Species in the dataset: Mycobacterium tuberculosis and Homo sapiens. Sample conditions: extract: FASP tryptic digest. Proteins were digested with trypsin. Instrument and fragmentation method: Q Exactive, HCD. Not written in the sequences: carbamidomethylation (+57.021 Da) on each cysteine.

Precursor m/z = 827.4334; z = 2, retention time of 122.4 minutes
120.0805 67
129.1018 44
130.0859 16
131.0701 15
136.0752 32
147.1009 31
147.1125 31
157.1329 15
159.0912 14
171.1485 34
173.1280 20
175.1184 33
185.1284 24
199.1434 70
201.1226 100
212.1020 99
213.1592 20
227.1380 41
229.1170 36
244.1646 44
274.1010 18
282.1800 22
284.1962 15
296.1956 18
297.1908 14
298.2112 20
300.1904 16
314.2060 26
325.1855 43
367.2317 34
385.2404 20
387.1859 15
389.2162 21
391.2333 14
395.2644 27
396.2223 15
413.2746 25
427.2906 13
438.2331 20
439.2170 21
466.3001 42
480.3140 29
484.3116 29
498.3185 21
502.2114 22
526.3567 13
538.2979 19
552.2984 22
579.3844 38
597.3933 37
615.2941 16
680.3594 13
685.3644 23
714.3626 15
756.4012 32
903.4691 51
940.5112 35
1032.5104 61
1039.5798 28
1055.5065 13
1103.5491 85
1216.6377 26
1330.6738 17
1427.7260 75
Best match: DLSDALVIFQLYEK (firm, 99%)
Formula: C77H120N16O24 | Mass error: -8.4 ppm | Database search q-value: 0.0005 | Species: Homo sapiens | Measured neutral mass: 1652.852 Da | Order not fixed by the main ion series: D1-L2, S3-A5, I8-F9, Y12-E13
Matched peaks: 120.0805 is immonium F, 129.1018 is y1-H2O, 130.0859 is y1-NH3, 136.0752 is immonium Y, 147.1125 is y1, 201.1226 is a2, 229.1170 is b2, 274.1010 is int. SDA, 284.1962 is int. ALV, 387.1859 is int. LSDA, 389.2162 is int. IFQ, 439.2170 is y3, 502.2114 is b5, 552.2984 is y4, 615.2941 is b6, 680.3594 is y5, 714.3626 is b7, 940.5112 is y7, 1039.5798 is y8